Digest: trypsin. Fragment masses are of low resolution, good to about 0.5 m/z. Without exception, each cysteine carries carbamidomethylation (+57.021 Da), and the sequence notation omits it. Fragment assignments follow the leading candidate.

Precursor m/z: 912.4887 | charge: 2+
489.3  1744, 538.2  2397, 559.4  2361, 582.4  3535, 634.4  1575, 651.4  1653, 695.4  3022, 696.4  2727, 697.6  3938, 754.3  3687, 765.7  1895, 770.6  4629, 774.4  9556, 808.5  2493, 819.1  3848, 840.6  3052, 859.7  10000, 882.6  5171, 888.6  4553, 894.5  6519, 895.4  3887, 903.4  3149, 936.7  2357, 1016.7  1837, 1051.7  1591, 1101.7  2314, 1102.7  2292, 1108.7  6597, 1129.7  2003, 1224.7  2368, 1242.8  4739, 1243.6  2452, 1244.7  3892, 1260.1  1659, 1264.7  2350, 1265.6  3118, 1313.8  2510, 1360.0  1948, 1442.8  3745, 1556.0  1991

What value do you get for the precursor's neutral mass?
The m/z less the proton mass (1.00728), all multiplied by 2, is 1822.963 Da.

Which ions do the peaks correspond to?
y5 (582.4), y6 +I (695.4), y7 +L (808.5), y8 +Q (936.7), y9 +D (1051.7), y10 +G (1108.7), y11 +K(+8) (1244.7), y12 +D (1360.0), y14^2 +ST (774.4), b8 (888.6), b9 +Q (1016.7), b10 +L (1129.7), b11 +I (1242.8), b12 +A (1313.8), b13 +E (1442.8), b14 +L (1556.0), y14-H2O^2 (765.7), b11-H2O (1224.7), a10 (1101.7), parent-H2O^2 (903.4), b11 M+1 (1243.6)

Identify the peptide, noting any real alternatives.
  LYSTDK(+8)GDQLIAELNK(+8) (prob. 99%)

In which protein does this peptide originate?
Uncharacterized protein (NWMN_2527, A0A0H3KAN0), residues 93 to 108.

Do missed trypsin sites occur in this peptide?
No missed sites.

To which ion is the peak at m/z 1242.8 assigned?
m/z 1242.8 is b11: the first 11 residues (LYSTDKGDQLI), charge 1+.